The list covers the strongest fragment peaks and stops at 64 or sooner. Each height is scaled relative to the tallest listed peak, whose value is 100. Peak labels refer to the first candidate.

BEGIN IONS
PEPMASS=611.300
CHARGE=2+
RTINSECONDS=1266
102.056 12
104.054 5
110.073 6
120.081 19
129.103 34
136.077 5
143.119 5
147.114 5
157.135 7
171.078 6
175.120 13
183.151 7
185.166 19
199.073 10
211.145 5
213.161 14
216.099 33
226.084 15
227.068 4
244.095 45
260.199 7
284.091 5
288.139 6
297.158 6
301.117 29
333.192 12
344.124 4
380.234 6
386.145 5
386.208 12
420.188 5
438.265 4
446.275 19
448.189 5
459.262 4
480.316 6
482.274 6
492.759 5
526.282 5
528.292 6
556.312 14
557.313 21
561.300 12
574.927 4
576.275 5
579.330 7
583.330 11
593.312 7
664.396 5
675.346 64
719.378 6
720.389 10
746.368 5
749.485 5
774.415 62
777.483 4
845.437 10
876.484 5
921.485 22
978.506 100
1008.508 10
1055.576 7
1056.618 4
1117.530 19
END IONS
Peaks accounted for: 175.120 = y1+ +R, 333.192 = y3+ +AS, 446.275 = y4+ +L, 561.300 = y5+ +D, 675.346 = y6+ +N, 774.415 = y7+ +V, 921.485 = y8+ +F, 978.506 = y9+ +G, 244.095 = b2+ +NE, 301.117 = b3+ +G, 448.189 = b4+ +F, 226.084 = b2-H2O+, 227.068 = b2-NH3+, 284.091 = b3-NH3+, 216.099 = a2+, 420.188 = a4+, 102.056 = imm(E), 120.081 = imm(F)
Call: NEGFVNDLASR - 99%
Mods: none | Formula: C51H80N16O19 | Share of listed intensity explained: 56% | Backbone bonds with an ion: 8 of 10 | Protein match: 4Fe-4S ferredoxin-type, iron-sulphur binding domain protein (DEACI_0470, A0A8S0WVT0) | Protein positions: 12-22 | Protein's organism: Acididesulfobacillus acetoxydans | Precursor neutral mass: 1220.585 Da

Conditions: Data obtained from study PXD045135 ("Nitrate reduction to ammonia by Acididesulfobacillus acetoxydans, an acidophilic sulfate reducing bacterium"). Sample species: Acididesulfobacillus acetoxydans. Sample details: strain: DSM 29876; material: cells; medium: anoxic basal medium with glycerol and yeast extract; time: mid-exponential phase; treatment: sulfate as electron acceptor (20 mM sulfate). The enzyme used for digestion was trypsin. Instrument: Orbitrap Exploris 480, HCD.